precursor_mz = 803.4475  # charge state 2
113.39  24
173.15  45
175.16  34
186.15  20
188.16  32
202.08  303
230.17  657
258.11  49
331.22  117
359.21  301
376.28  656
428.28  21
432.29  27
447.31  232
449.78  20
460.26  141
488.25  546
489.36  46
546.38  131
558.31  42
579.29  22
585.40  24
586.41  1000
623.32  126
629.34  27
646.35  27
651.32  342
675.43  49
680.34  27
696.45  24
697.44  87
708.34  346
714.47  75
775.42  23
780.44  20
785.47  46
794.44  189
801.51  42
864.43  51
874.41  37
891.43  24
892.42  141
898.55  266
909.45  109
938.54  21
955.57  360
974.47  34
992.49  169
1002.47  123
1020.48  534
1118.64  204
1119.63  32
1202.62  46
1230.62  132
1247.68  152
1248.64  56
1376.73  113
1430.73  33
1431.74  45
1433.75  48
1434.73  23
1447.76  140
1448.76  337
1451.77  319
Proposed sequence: [TMT6plex]-EEYGPSQPLK[TMT6plex]
Certainty: 0.99
Error: -0.7 ppm
Explained intensity: 73%
Cleavages seen: 9 of 9
Order taken from the database: none
Assignments: [(230.17, "cleaved tag"), (331.22, "a1"), (359.21, "b1"), (376.28, "y1"), (449.78, "y6²⁺"), (460.26, "a2"), (488.25, "b2"), (489.36, "y2"), (586.41, "y3"), (623.32, "a3"), (651.32, "b3"), (680.34, "a4"), (697.44, "y4-NH3"), (708.34, "b4"), (714.47, "y4"), (794.44, "parent-H2O²⁺"), (801.51, "y5"), (864.43, "a6"), (874.41, "b6-H2O"), (892.42, "b6"), (898.55, "y6"), (938.54, "y7-NH3"), (955.57, "y7"), (992.49, "a7"), (1002.47, "b7-H2O"), (1020.48, "b7"), (1118.64, "y8"), (1202.62, "a9"), (1230.62, "b9"), (1247.68, "y9")]

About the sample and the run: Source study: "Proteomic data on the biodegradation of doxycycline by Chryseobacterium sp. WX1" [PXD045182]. Species: Chryseobacterium sp. P567. Recorded for this sample: strain: WX1; material: cells; time: 24 h; medium: doxycycline degradation medium. The enzyme used for digestion was trypsin. Acquisition details: instrument Orbitrap Exploris 480, fragmentation HCD.